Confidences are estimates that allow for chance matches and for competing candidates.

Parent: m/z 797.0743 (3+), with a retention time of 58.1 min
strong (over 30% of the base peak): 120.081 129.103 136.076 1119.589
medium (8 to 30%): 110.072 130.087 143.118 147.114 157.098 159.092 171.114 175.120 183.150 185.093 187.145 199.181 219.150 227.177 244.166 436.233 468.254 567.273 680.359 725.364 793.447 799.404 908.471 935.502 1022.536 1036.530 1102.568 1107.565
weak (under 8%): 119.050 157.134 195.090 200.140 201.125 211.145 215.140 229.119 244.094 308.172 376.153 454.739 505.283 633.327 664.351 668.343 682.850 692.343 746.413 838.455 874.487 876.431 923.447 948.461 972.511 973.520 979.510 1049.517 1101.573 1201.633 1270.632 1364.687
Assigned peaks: 136.076 immonium Y, 120.081 immonium F, 1119.589 y11+, 129.103 y1-H2O+, 110.072 immonium H, 147.114 y1+, 935.502 y9+, 1107.565 b11+, 680.359 b6+, 1036.530 b10+, 725.364 y7+, 199.181 int II-CO, 244.166 y2+, 468.254 y9++, 130.087 y1-NH3+, 183.150 int PL-CO, 185.093 int PS, 567.273 b5+, 157.098 int PS-CO, 227.177 int II, 143.118 a2+, 908.471 b8+, 1022.536 y10+, 436.233 b4+, 793.447 b7+, 171.114 b2+, 1102.568 y11-NH3+, 211.145 int PL, 979.510 b9+, 505.283 y5+, 838.455 y8+, 201.125 int ID-CO, 229.119 int ID, 1101.573 y11-H2O+, 308.172 b3+, 454.739 b8++, 244.094 int DAG, 1270.632 b12+, 668.343 y6+
Suggested sequence: AVHQMIIDAGAYPSPLGYGGFPK (very strong)
Modified residues: none | Calculated monoisotopic mass: 2388.1936 Da | Precursor error: +3.1 ppm | Intensity explained: 78% | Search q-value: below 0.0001 | Precursor neutral mass: 2388.201 Da | Residues the ladder does not order: A1-V2, G19-F21

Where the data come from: The digestion used trypsin. Fragmentation method: HCD.